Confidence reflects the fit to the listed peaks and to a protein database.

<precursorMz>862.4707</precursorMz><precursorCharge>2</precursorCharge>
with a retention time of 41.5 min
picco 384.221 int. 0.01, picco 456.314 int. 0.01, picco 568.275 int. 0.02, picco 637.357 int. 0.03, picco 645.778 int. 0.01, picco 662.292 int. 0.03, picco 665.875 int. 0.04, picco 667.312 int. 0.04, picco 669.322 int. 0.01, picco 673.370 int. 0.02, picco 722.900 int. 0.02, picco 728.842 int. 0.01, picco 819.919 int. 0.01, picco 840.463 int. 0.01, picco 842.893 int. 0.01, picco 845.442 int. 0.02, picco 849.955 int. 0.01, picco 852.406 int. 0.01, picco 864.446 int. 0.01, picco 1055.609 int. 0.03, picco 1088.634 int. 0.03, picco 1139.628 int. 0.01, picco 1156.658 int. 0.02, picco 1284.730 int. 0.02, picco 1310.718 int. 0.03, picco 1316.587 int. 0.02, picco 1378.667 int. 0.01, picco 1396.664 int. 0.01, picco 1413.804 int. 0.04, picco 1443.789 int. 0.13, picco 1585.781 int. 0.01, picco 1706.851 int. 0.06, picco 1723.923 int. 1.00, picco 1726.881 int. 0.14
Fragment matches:
  456.314 y4+
  1055.609 y9+
  1156.658 y10+
  1284.730 y11+
  1413.804 y12+
  568.275 b4+
  669.322 b5+
  1139.628 y10-NH3+
  1723.923 precursor+
ID: YFEKTQEQLTPLVK 0.90
Chemical formula: C80H126N18O24
Explained intensity: 61%
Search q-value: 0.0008
Order not fixed by the main ion series: Y1-F2, Q6-T10, P11-K14

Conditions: Sample species: Sus scrofa domesticus. Recorded for this sample: material: wound fluid from dressing; time: 24 hours post infection (day 1); extract: endogenous peptides (30 kDa filtrate). Protease used: trypsin. The instrument was timsTOF HT.